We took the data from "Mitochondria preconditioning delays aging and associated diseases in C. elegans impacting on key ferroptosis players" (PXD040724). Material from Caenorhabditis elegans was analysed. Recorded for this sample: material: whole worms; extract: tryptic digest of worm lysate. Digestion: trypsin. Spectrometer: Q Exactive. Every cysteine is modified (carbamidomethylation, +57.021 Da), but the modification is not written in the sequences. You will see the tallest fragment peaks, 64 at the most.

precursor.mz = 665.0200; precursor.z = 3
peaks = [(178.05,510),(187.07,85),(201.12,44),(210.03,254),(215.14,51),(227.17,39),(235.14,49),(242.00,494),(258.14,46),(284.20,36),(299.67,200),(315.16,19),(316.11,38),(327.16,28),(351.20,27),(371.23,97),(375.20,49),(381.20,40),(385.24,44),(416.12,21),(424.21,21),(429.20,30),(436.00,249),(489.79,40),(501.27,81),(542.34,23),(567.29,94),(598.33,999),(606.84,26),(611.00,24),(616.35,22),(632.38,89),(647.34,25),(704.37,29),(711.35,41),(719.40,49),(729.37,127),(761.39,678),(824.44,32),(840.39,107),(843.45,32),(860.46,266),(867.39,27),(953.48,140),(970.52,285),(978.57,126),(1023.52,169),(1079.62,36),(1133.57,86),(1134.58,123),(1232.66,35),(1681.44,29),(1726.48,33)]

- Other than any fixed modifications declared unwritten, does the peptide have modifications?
  No modification to report.

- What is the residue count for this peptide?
  Number of residues: 17.

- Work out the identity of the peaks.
  598.33 y5, 761.39 y6, 970.52 b9, 860.46 y7, 299.67 y5^2, 1023.52 y8, 953.48 b9-17, 729.37 b7, 1134.58 y9-17, 371.23 internal-ELK, 567.29 b10^2, 1133.57 b10, 187.07 b2, 501.27 y4, 215.14 internal-TI, 381.20 y6^2, 316.11 b3, 1232.66 b11, 824.44 b8-18, 843.45 y7-17, 429.20 b4, 327.16 internal-PQT

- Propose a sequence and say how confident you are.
  GEELKATIQYVYPQTPR, 0.99

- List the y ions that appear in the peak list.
  y4, y5, y6, y7 and y8.

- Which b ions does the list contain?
  b2, b3, b4, b7, b9, b10 and b11.

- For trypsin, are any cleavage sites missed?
  1 left uncut: after K5.

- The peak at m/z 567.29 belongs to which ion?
  m/z: 567.29 | Ion: b10^2 | Description: the first 10 residues (GEELKATIQY), charge 2+